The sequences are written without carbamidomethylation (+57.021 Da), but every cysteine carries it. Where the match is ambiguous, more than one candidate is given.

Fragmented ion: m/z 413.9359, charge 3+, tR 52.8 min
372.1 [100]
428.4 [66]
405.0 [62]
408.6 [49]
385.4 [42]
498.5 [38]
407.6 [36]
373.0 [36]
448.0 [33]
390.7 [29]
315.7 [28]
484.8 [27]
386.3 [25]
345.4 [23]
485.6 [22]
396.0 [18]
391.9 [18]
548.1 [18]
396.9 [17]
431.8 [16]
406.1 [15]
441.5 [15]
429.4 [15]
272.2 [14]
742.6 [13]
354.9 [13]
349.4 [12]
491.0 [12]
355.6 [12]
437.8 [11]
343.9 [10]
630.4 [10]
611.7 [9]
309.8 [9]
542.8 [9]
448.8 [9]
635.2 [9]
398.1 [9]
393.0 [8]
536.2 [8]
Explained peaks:
y2 +PR	272.2
y3 +I	385.4
y4 +L	498.5
y6++ +PL	354.9
b6++	315.7
b7 +L	742.6
b7++	372.1
b8++ +L	428.4
Call: LHPALPLLIPR - 55%
Precursor neutral mass: 1238.786 Da

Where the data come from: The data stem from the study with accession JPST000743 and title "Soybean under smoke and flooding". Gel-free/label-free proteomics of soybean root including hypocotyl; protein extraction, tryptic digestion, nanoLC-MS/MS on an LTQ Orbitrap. The sample: organism: Glycine max. Peptides were produced with trypsin as the protease. Instrument of acquisition: LTQ Orbitrap. Fragments were measured at unit resolution, so match them within 0.5 m/z.